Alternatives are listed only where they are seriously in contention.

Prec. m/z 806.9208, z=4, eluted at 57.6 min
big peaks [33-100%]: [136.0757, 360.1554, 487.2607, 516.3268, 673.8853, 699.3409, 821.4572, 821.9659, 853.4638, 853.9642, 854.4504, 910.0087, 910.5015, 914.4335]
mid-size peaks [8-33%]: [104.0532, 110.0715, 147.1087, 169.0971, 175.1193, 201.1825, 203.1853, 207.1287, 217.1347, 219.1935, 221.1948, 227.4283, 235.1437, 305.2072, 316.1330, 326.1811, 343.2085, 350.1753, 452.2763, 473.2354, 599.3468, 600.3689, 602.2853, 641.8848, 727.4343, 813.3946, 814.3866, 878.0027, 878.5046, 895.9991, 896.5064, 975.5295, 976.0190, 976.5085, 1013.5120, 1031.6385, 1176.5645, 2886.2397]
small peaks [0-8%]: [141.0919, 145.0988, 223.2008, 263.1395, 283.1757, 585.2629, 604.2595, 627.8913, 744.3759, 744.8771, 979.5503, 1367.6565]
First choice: (itraq8)-FFK(itraq8)PAM(ox)PFDLMVYVTNPDGSPAR
Estimated confidence: 0.99
Not ruled out: nothing close
Precursor error: -3.7 ppm
Explained intensity: 63%
Order not fixed by the main ion series: P4-A5, P7-D9, G19-S20, P21-A22
Matched peaks:
175.12	y1
343.21	y3
487.26	y5
602.29	y6
699.34	y7
350.18	y7++
813.39	y8
914.43	y9
1013.51	y10
1176.56	y11
452.28	b1
599.35	b2
1031.64	b3
516.33	b3++
600.37	b5++
673.89	b6++
853.46	b9++
910.01	b10++
975.53	b11++
326.18	y3-NH3
585.26	y6-NH3
169.10	int. PA
235.14	int. VY-CO
263.14	int. VY
316.13	int. PAM(ox)
360.16	int. PFD
473.24	int. PFDL
104.05	imm(M)
136.08	imm(Y)
853.96	b9++ M+1

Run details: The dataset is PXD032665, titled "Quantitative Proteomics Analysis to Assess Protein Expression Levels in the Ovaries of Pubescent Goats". Organism of origin: Capra hircus. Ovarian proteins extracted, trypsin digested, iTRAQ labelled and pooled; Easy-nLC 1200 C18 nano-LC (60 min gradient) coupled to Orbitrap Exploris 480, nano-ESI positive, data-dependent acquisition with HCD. Sample details: strain: Anhui white goat; material: ovary; itraq mix: prepubertal and pubertal ovaries. The digesting enzyme was trypsin.